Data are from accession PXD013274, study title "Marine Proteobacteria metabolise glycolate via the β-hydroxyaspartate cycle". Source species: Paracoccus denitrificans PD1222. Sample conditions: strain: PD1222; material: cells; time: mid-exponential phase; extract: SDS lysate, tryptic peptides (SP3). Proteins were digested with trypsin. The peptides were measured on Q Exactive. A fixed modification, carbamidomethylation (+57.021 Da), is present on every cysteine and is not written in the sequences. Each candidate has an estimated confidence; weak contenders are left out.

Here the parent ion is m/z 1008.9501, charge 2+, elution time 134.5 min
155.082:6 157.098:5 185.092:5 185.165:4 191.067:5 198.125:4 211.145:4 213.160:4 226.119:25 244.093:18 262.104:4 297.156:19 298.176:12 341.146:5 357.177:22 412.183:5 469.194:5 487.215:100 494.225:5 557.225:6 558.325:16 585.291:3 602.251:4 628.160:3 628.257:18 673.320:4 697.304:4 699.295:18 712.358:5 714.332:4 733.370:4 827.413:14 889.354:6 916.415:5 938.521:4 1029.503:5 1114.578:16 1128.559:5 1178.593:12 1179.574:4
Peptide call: NEILDELMAVAESDPGAAGD
Est. probability: 90%
Modifications: none
Elemental formula: C83H133N21O35S
Theoretical neutral mass: 2015.8994 Da
Error: -6.8 ppm
Explained intensity: 59%
Protein's organism: Paracoccus denitrificans
Observed mass: 2015.886 Da
Residues whose order the peaks leave open: N1-E2, L4-D5, M8-A9, A11-D14, P15-A17, G19-D20
Fragment ions: 155.082 int. PG; 191.067 y2; 226.119 int. PGA; 244.093 b2; 262.104 y3; 297.156 int. PGAA; 341.146 int. DPGA; 357.177 b3; 487.215 y6; 585.291 b5; 697.304 b6-NH3; 714.332 b6; 827.413 b7; 889.354 y10; 1029.503 b9; 1128.559 b10